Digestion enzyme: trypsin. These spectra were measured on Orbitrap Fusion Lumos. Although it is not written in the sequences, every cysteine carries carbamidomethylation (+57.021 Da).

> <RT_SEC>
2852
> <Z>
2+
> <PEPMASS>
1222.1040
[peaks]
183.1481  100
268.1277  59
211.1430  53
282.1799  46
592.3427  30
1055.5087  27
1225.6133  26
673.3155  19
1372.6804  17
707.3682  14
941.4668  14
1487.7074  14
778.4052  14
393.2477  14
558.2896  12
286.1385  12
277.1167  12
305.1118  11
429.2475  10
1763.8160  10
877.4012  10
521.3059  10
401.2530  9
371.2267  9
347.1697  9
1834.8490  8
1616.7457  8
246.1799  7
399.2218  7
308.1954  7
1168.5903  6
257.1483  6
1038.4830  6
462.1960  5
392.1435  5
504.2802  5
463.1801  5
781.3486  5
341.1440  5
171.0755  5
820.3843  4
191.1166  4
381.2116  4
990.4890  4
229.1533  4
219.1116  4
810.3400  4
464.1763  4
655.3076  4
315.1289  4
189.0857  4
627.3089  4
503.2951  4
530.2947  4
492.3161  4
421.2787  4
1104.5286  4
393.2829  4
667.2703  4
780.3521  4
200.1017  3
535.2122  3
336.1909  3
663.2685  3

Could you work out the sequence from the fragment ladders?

The neutral mass of the precursor (m/z 1222.1040, 2+) is 2442.193 Da.

The y series goes from the C-terminus, and its starting value is water plus a proton (19.018):
y2 246.1799: +227.1621 = tentatively K + V, order unknown
y3 393.2477: +147.0678 = F
y4 521.3059: +128.0582 = Q
y5 592.3427: +71.0368 = A
y6 707.3682: +115.0255 = D
y7 778.4052: +71.0370 = A
y8 941.4668: +163.0616 = Y
y9 1055.5087: +114.0419 = N
y10 1168.5903: +113.0816 = L/I
y11 1225.6133: +57.0230 = G
y12 1372.6804: +147.0671 = F
y13 1487.7074: +115.0270 = D
y14 1616.7457: +129.0383 = E
y15 1763.8160: +147.0703 = F
y16 1834.8490: +71.0330 = A
Remainder from the last y ion to MH+: 608.35 = a gap that this step does not resolve

Start at 1.007 (a proton) and follow the b series from the N-terminus:
b2 189.0857: +188.0784 = tentatively G + M, or S + T, order unknown
b3 286.1385: +97.0528 = P
b4 399.2218: +113.0833 = L/I

From b 399.2218, y 1834.8490 and the neutral mass: 210.14 = tentatively L/I + P, order unknown

That gives <188.0784>PL<210.14>AFEDFGLNYADAQF<227.1621>; these steps do not settle the rest. Any L could be I.

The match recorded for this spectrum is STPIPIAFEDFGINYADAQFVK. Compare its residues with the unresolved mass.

188.0784: ST, 188.080 by calculation
210.14: PI, 210.137 by calculation
227.1621: VK, 227.163 by calculation
The peptide's calculated mass is 2442.211 Da.

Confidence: very high
Fragment ions:
int(PI-CO): 183.1481
b3-H2O: 268.1277
int(PI): 211.1430
int(PIA): 282.1799
y5: 592.3427
y9: 1055.5087
y11: 1225.6133
int(PIAFED): 673.3155
y12: 1372.6804
y6: 707.3682
y8: 941.4668
y13: 1487.7074
y7: 778.4052
y3: 393.2477
int(PIAFE): 558.2896
b3: 286.1385
int(FE): 277.1167
int(PIAF): 429.2475
y15: 1763.8160
y4: 521.3059
a4: 371.2267
int(AQF): 347.1697
y16: 1834.8490
y14: 1616.7457
y2: 246.1799
b4: 399.2218
int(PIP): 308.1954
y10: 1168.5903
y9-NH3: 1038.4830
int(DAQF): 462.1960
int(FED): 392.1435
y4-NH3: 504.2802
int(AFED): 463.1801
b2-H2O: 171.0755
int(AF-CO): 191.1166
b4-H2O: 381.2116
y2-NH3: 229.1533
int(AF): 219.1116
int(NYAD): 464.1763
int(DAQ): 315.1289
b2: 189.0857
y4-H2O: 503.2951
int(PIPIA): 492.3161
int(PIPI): 421.2787
int(AQ): 200.1017